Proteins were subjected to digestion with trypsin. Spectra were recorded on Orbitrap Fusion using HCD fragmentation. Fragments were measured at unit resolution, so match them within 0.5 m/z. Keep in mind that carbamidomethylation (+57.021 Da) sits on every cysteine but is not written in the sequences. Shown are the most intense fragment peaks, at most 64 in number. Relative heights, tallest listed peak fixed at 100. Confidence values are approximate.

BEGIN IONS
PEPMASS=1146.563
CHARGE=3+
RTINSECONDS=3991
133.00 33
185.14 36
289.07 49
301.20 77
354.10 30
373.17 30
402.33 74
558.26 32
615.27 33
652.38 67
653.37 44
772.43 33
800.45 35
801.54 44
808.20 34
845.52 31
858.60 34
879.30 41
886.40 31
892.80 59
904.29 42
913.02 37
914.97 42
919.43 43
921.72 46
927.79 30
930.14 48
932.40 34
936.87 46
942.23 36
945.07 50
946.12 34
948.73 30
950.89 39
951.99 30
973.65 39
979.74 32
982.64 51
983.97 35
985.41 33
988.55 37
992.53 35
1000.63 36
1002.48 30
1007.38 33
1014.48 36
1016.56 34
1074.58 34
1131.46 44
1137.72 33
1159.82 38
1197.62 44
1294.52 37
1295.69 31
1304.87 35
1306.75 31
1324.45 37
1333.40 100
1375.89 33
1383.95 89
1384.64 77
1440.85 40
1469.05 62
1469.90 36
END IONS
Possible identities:
  VICQGITGSQGSFHTQ[Deamidated]QAIEYGTKMVGGVTPGK [30%]
  VICQGITGSQGSFHTQQ[Deamidated]AIEYGTKMVGGVTPGK [30%]
  VICQGITGSQ[Deamidated]GSFHTQQAIEYGTKMVGGVTPGK [5%]
  VICQGITGSQGSFHTQQAIEYGTKMVGGVTPGK selected as M+1 [5%]
Fragment annotation, taking the likeliest candidate: {"301.20": "y3 +PGK", "402.33": "y4 +T", "615.27": "y7 +GGV", "845.52": "y9 +MV", "973.65": "y10 +K", "1074.58": "y11 +T", "1131.46": "y12 +G", "1294.52": "y13 +Y", "983.97": "y19++", "1197.62": "y23++", "1384.64": "y27++", "373.17": "b3 +VIC", "772.43": "b7", "185.14": "a2", "558.26": "y6 or b5", "1440.85": "y28++ or b27++", "1469.05": "b28++ or y29++", "1295.69": "y13 M+1"}